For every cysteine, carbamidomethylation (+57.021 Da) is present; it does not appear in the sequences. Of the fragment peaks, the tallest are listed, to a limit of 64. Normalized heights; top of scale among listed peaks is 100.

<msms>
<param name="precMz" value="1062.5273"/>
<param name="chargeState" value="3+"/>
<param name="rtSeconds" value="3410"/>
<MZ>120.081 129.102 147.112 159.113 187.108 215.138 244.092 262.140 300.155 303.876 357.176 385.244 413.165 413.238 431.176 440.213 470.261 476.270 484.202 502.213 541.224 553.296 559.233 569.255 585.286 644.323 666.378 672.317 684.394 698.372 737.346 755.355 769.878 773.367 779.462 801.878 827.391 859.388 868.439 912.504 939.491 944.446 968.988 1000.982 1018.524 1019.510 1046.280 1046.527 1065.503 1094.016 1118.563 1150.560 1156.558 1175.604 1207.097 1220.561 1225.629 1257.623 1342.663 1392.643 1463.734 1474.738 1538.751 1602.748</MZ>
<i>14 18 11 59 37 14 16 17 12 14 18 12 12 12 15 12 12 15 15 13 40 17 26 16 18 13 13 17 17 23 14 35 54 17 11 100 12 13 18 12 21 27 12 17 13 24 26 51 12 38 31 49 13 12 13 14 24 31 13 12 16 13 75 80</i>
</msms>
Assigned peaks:
y1 +K 147.112
y2 +D 262.140
y4 +TI 476.270
y10 1220.561
y14 1602.748
y14^2+ 801.878
y15^2+ +D 859.388
y17^2+ +GL 944.446
y18^2+ +L 1000.982
y19^2+ +E 1065.503
y20^2+ +G 1094.016
y21^2+ +I 1150.560
y22^2+ +I 1207.097
y23^2+ +T 1257.623
y25^2+ +GI 1342.663
b2 +SV 187.108
b4 +ED 431.176
b5 +A 502.213
b6 +G 559.233
b7 +I 672.317
b8 +T 773.367
y1-H2O 129.102
y9-CH4SO 1019.510
y10-CH4SO 1156.558
y14-CH4SO 1538.751
y14-CH4SO^2+ 769.878
y15-CH4SO^2+ 827.391
y18-CH4SO^2+ 968.988
y21-CH4SO^2+ 1118.563
y23-CH4SO^2+ 1225.629
b4-H2O 413.165
b5-H2O 484.202
b6-H2O 541.224
b8-H2O 755.355
b9-H2O 868.439
a2 159.113
a7 644.323
internal IT 215.138
internal DAG 244.092
internal IGE 300.155
internal DAGI 357.176
internal GITI 385.244
internal IIGE 413.238
Suggested sequence: SVEDAGITIIGELGLDPGLDHM(ox)LAM(ox)ETIDK (confidence 0.99)
Modified residues: oxidation on M22 and oxidation on M25; Calculated monoisotopic mass: 3184.5519 Da; Error: +2.5 ppm; Matched intensity: 76%; Bonds covered: 17 of 29; Protein: Alpha-aminoadipic semialdehyde synthase, mitochondrial (AASS, Q9UDR5); Protein positions: 589-618; Observed mass: 3184.560 Da

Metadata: Species: Homo sapiens. Experimental condition: material: right atrium biopsy; clinical group: mitral valve regurgitation; fraction: 10. The digesting enzyme was trypsin. Mass spectrometer Q Exactive, fragmentation HCD.